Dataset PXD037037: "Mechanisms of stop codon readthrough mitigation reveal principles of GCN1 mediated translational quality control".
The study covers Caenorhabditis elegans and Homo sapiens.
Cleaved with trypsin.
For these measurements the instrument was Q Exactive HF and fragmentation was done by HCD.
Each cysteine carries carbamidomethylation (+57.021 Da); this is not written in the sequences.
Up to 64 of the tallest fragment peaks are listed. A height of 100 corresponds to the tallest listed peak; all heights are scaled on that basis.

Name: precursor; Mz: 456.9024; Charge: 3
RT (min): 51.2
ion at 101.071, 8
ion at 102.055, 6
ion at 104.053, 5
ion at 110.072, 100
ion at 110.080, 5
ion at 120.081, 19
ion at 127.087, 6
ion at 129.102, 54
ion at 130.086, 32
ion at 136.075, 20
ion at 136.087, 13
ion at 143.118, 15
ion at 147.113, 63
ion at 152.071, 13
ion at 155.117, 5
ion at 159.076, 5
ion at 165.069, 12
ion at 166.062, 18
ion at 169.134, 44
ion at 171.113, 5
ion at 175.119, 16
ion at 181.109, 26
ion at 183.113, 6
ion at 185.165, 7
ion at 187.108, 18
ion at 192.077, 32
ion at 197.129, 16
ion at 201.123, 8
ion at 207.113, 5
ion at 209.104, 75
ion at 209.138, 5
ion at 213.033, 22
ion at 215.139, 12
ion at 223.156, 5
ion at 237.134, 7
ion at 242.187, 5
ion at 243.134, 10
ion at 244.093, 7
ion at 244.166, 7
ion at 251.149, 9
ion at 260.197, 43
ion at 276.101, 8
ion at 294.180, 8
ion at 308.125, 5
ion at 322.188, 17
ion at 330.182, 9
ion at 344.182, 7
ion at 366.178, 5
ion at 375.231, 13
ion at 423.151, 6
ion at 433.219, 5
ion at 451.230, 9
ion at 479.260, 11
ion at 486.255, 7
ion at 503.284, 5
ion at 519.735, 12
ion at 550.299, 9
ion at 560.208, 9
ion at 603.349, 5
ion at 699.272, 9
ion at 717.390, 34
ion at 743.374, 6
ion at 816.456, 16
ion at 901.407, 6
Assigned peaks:
- 110.07: immonium H
- 209.10: b2
- 147.11: y1
- 129.10: y1-H2O
- 260.20: y2
- 130.09: y1-NH3
- 181.11: a2
- 136.08: immonium Y
- 322.19: b3
- 215.14: int(LE-CO)
- 479.26: int(HLEV)
- 243.13: int(LE)
- 550.30: b5
- 451.23: b4
- 560.21: int(H(+15.99)YQD)
- 251.15: int(HL)
- 101.07: immonium Q
- 486.26: y4-NH3
- 244.09: int(QD)
- 102.06: immonium E
- 242.19: y2-H2O
- 223.16: int(HL-CO)
- 503.28: y4
- 433.22: b4-H2O
Likeliest peptide: AHLEVH(+15.99)YQDLK (prob. 0.65)
Observed mass: 1367.685 Da